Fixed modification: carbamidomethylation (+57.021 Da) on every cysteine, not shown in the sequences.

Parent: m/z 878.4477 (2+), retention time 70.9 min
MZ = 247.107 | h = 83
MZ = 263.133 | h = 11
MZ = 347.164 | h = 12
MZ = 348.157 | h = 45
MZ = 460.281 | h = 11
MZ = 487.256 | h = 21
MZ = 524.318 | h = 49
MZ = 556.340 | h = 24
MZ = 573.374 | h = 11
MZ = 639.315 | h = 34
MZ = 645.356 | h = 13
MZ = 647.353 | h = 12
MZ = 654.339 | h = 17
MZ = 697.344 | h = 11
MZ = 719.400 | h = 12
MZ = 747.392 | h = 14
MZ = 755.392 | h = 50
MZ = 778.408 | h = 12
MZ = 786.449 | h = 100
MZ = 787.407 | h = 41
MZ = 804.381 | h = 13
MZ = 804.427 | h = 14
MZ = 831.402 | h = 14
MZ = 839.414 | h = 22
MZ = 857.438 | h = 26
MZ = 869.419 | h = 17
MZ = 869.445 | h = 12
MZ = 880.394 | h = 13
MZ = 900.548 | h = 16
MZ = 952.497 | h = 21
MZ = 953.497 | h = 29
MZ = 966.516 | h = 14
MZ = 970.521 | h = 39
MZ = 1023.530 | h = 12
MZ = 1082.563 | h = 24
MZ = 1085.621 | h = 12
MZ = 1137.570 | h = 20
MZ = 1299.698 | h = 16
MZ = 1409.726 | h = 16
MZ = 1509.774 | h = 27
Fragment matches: y2 +PM at 247.107 | y3 +T at 348.157 | y9 at 804.381 | b8 at 839.414 | b9 +I at 952.497 | b10 +A at 1023.530 | b12 +GG at 1137.570 | b16 at 1509.774 | b16++ at 755.392 | b14-H2O++ at 639.315 | precursor-H2O++ at 869.445
Candidate: TLADHLGMIAGGTGITPM
Match confidence: 85%
Alternative assignments: something else 15%
Modifications: none; Chemical formula: C75H126N20O24S2; Theoretical neutral mass: 1754.8695 Da; Precursor error: +6.4 ppm; Share of listed intensity explained: 35%; Neutral mass: 1754.881 Da; Termini: one end was not made by the enzyme; Stretches of unproven order: T1-M8, T13-I15, P17-M18

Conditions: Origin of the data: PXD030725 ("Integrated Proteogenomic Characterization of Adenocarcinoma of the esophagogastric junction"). The origin of the sample is Homo sapiens. Proteolytic enzyme: trypsin. Acquisition was done on autoflex.